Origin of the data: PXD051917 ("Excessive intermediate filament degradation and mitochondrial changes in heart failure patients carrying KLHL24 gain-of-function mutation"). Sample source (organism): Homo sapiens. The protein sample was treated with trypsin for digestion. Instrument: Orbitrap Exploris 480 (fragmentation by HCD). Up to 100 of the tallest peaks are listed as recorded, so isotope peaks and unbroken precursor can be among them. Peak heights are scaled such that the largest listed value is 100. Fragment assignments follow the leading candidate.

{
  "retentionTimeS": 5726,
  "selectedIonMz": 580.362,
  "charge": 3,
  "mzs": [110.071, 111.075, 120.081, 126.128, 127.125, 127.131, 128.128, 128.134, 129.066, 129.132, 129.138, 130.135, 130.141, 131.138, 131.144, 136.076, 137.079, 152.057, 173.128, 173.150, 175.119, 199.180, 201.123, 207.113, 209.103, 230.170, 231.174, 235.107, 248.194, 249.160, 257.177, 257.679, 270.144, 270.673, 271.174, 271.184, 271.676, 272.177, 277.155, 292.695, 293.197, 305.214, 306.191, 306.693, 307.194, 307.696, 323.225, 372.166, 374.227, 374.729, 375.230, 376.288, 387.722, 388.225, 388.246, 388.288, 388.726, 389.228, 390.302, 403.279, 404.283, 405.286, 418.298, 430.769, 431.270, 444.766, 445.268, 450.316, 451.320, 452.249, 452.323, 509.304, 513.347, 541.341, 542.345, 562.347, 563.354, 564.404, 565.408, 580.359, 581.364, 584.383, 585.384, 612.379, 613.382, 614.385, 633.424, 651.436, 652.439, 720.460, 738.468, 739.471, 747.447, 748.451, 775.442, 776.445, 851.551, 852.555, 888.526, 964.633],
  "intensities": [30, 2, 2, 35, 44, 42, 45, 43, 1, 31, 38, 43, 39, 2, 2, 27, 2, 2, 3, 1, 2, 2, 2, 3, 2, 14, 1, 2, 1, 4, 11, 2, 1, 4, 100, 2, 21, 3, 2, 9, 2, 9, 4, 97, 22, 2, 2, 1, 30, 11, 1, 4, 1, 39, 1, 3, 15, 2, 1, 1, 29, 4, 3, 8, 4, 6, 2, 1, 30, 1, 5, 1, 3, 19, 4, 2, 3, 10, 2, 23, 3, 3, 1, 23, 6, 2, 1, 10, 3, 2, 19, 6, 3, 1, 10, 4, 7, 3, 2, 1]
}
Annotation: 451.320 y1 +K[+304.2071], 564.404 y2 +L, 651.436 y3 +S, 738.468 y4 +S, 851.551 y5 +I, 964.633 y6 +I, 404.283 b1 +[+304.2071]-V, 541.341 b2 +H, 271.174 b2++, 612.379 b3 +A, 306.693 b3++, 775.442 b4 +Y, 388.225 b4++, 888.526 b5 +I, 444.766 b5++, 633.424 y3-H2O, 720.460 y4-H2O, 376.288 a1, 513.347 a2, 584.383 a3, 747.447 a4, 580.359 p+++, 173.128 internal IS-CO, 201.123 internal IS, 207.113 internal AY-CO, 209.103 internal HA, 235.107 internal AY, 249.160 internal YI-CO, 277.155 internal YI, 372.166 internal HAY, 110.071 imm(H), 136.076 imm(Y), 305.214 tag ion, 126.128 tag reporter, 127.125 tag reporter, 127.131 tag reporter, 128.128 tag reporter, 128.134 tag reporter, 129.132 tag reporter, 129.138 tag reporter, 130.135 tag reporter, 130.141 tag reporter, 131.138 tag reporter, 131.144 tag reporter, 111.075 imm(H) 13C, 137.079 imm(Y) 13C, 271.676 b2++ 13C, 272.177 b2++ 13C2, 307.194 b3++ 13C, 307.696 b3++ 13C2, 388.726 b4++ 13C, 389.228 b4++ 13C2, 405.286 b1 13C, 445.268 b5++ 13C, 452.323 y1 13C, 542.345 b2 13C, 565.408 y2 13C, 585.384 a3 13C, 613.382 b3 13C, 614.385 b3 13C2, 652.439 y3 13C, 739.471 y4 13C, 748.451 a4 13C, 776.445 b4 13C, 852.555 y5 13C
Likeliest peptide: [+304.2071]-VHAYIISSLK[+304.2071]
Match probability: 99%
Next best: none close
Modifications: a TMTpro tag on the N-terminus and a TMTpro tag on K10 | Elemental formula: C69[13C]14H137N15[15N]4O20 | Theoretical neutral mass: 1738.0638 Da | Share of listed intensity explained: 88% | Bonds covered: 9 of 9 | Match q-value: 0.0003 | Neutral mass: 1738.064 Da | Residues the ladder does not order: none